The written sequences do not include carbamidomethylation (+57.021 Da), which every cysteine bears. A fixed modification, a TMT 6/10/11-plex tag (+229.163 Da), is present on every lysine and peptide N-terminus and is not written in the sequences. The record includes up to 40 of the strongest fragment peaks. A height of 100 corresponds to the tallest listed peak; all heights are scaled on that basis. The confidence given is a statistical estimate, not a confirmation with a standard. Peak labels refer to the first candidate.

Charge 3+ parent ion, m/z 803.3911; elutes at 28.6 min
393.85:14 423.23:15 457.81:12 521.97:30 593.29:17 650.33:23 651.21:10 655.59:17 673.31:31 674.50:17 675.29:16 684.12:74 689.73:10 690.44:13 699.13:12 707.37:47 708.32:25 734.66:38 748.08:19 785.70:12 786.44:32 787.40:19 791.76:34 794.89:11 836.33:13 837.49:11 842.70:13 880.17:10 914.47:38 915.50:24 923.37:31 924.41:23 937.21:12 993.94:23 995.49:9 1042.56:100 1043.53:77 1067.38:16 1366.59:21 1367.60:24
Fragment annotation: 423.23 (y_3 +M(ox)TR) | 593.29 (y_5 +GL) | 650.33 (y_6 +G) | 707.37 (y_7 +G) | 836.33 (y_8 +E) | 923.37 (y_9 +S) | 1366.59 (y_14) | 684.12 (y_14++) | 748.08 (y_15++ +Q) | 673.31 (b_4) | 786.44 (b_5 +L) | 393.85 (b_5++) | 914.47 (b_6 +Q) | 457.81 (b_6++) | 1042.56 (b_7 +Q) | 521.97 (b_7++) | 880.17 (b_15++) | 937.21 (b_17++ +GG) | 993.94 (b_18++ +L) | 1067.38 (b_19++ +M(ox)) | 655.59 (b_10-H2O++) | 699.13 (b_11-H2O++) | 734.66 (b_12-H2O++) | 651.21 (y_6 13C) | 674.50 (b_4 13C) | 708.32 (y_7 13C) | 787.40 (b_5 13C) | 915.50 (b_6 13C) | 924.41 (y_9 13C) | 1043.53 (b_7 13C)
Best candidate: EEGQLQQPSTSASEGGGLM(ox)TR 0.99
Modified residues: oxidation on M19; Calculated mass: 2407.1488 Da; Precursor mass error: +1.1 ppm; Bonds covered: 12 of 20; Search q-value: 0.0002; From protein: Probable E3 ubiquitin-protein ligase HERC1 (HERC1, Q15751); Position in protein: 1468-1488; Observed mass: 2407.151 Da

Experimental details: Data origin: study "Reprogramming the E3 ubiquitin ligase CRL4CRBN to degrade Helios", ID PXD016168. Taxonomy: Homo sapiens. Recorded for this sample: run type: fraction series; strain: Jurkat; material: cells; health: T-cell acute lymphoblastic leukemia cell line; time: 4 hours; tmt channels: vehicle (DMSO) x3, ALV1 1 µM, ALV2 1 µM; fraction: 4. The proteins were cleaved with trypsin. Mass spectrometer Orbitrap Fusion Lumos, fragmentation CID. Fragment masses are of low resolution, good to about 0.5 m/z.